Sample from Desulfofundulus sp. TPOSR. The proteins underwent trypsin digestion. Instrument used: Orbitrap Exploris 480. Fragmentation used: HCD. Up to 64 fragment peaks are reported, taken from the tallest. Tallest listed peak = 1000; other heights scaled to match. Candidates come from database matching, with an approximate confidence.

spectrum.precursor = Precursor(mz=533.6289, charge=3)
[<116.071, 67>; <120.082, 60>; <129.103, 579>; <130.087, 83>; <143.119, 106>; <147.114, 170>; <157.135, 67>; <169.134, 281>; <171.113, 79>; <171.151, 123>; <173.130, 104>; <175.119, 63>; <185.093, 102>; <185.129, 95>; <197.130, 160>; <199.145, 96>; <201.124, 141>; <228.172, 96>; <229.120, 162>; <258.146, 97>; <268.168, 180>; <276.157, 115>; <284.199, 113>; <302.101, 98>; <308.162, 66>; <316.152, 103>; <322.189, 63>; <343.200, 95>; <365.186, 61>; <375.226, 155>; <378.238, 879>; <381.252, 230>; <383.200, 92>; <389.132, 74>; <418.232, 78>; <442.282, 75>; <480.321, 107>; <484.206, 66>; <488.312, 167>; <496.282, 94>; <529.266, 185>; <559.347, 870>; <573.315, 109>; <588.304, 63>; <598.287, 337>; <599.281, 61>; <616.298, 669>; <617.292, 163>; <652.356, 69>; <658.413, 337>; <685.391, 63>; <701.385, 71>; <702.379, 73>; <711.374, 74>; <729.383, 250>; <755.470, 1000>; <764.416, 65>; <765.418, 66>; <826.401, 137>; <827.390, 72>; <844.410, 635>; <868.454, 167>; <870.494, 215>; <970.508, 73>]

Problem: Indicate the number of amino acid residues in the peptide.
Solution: 15 amino acid residues.

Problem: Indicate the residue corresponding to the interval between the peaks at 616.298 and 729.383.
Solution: Gap of 113.085 observed, consistent with residue mass 113.084 for leucine or isoleucine (L/I).

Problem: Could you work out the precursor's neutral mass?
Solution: By the relation M = (m/z − 1.00728) × 3, M is 1597.865 Da.

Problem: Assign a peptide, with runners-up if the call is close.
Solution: KVN[+0.9840]GESLDPVALVEK 0.98

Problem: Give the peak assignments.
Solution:
- y1-H2O, 129.103
- y1-NH3, 130.087
- VA-CO internal, 143.119
- y1, 147.114
- AL-CO internal, 157.135
- PV-CO internal, 169.134
- VA internal, 171.113
- SL-CO internal, 173.130
- AL internal, 185.129
- PV internal, 197.130
- SL internal, 201.124
- b2, 228.172
- LD internal, 229.120
- y2-H2O, 258.146
- PVA internal, 268.168
- y2, 276.157
- VAL internal, 284.199
- N[+0.9840]GE internal, 302.101
- SLD internal, 316.152
- b3, 343.200
- y3, 375.226
- y7^2+, 378.238
- PVAL internal, 381.252
- b4-NH3, 383.200
- N[+0.9840]GES internal, 389.132
- PVALV internal, 480.321
- y4, 488.312
- b5, 529.266
- y5, 559.347
- a6, 588.304
- b6-H2O, 598.287
- b6, 616.298
- y6, 658.413
- a7, 701.385
- b7-H2O, 711.374
- b7, 729.383
- y7, 755.470
- b8-H2O, 826.401
- b8-NH3, 827.390
- b8, 844.410
- y8, 870.494

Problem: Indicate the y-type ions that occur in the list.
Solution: y1, y2, y3, y4, y5, y6, y7 and y8.

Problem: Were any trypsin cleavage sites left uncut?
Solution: No cut occurred after K1, so the count is 1.

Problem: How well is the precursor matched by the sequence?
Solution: That is an error of +5.4 ppm, since the calculated m/z is 533.6260.

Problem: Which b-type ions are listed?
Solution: b2, b3, b5, b6, b7 and b8.